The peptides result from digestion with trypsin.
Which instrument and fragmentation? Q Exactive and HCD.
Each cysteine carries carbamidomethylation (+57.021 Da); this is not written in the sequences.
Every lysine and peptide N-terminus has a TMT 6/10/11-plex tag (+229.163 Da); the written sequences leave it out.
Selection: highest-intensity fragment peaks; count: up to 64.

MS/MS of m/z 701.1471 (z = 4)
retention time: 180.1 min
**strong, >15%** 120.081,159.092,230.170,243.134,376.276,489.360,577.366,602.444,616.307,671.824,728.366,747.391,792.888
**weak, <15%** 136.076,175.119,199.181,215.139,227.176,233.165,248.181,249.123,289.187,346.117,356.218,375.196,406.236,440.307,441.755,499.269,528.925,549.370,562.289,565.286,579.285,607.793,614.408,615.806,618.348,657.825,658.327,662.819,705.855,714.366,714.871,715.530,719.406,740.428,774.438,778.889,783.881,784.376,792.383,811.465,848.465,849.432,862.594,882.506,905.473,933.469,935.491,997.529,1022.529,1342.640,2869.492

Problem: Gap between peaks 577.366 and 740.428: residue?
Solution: The difference is 163.062, which corresponds to tyrosine (Y), residue mass 163.063.

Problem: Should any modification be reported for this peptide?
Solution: None to report.

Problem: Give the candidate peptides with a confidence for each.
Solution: PLHYAADCGQLEILEFLLLK - 0.99

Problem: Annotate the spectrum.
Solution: {"671.824": "b(10)^2+", "792.888": "b(12)^2+", "376.276": "y(1)", "489.360": "y(2)", "120.081": "imm. F", "602.444": "y(3)", "728.366": "b(11)^2+", "230.170": "cleaved tag", "243.134": "int. LE", "577.366": "b(3)", "579.285": "b(8)^2+", "607.793": "b(9)^2+", "499.269": "b(7)^2+", "849.432": "b(13)^2+", "997.529": "b(7)", "811.465": "b(5)", "440.307": "b(2)", "715.530": "y(4)", "740.428": "b(4)", "882.506": "b(6)", "199.181": "int. IL-CO", "406.236": "b(5)^2+", "784.376": "b(12)-NH3^2+", "1342.640": "b(10)", "227.176": "int. IL", "356.218": "int. LEI", "862.594": "y(5)", "549.370": "a(3)", "783.881": "b(12)-H2O^2+", "662.819": "b(10)-H2O^2+", "215.139": "int. LE-CO", "346.117": "int. CGQ", "289.187": "b(3)^2+", "441.755": "b(6)^2+", "136.076": "imm. Y"}